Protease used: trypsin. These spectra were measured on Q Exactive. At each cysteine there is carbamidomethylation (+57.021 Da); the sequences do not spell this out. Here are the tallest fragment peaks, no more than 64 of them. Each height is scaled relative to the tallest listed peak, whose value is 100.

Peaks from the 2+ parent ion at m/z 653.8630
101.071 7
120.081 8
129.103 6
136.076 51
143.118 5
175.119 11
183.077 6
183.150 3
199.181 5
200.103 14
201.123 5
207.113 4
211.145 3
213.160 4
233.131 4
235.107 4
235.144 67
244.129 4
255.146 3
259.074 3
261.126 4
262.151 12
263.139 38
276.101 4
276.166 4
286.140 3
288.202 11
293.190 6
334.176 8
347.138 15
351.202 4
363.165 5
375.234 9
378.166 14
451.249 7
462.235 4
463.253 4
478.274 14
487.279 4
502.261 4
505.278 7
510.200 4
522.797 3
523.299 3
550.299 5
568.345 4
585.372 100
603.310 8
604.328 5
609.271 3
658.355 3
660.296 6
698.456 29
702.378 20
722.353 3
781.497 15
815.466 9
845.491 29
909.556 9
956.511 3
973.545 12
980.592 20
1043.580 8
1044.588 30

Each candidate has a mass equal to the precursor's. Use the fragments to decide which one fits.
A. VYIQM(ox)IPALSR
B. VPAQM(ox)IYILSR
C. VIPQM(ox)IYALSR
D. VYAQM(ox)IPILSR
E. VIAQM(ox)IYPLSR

D = VYAQM(ox)IPILSR. Number of matched b and y ions: 7 for A, 4 for B, 5 for C, 17 for D and 5 for E.

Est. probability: 0.99
Peak annotations: 175.119 -> y(1), 262.151 -> y(2), 375.234 -> y(3), 585.372 -> y(5), 293.190 -> y(5) 2+, 698.456 -> y(6), 845.491 -> y(7), 973.545 -> y(8), 487.279 -> y(8) 2+, 1044.588 -> y(9), 522.797 -> y(9) 2+, 604.328 -> y(10) 2+, 263.139 -> b(2), 334.176 -> b(3), 462.235 -> b(4), 609.271 -> b(5), 722.353 -> b(6), 568.345 -> y(5)-NH3, 781.497 -> y(7)-CH4SO, 909.556 -> y(8)-CH4SO, 478.274 -> y(8)-H2O 2+, 980.592 -> y(9)-CH4SO, 658.355 -> b(6)-CH4SO, 235.144 -> a(2), 183.150 -> IP-CO internal, 200.103 -> AQ internal, 201.123 -> LS internal, 207.113 -> YA-CO internal, 211.145 -> IP internal, 233.131 -> M(ox)I-CO internal, 235.107 -> YA internal, 261.126 -> M(ox)I internal, 276.101 -> QM(ox) internal, 347.138 -> AQM(ox) internal, 363.165 -> YAQ internal, 510.200 -> YAQM(ox) internal, 101.071 -> Imm-Q, 136.076 -> Imm-Y, 523.299 -> y(9) 2+ isotope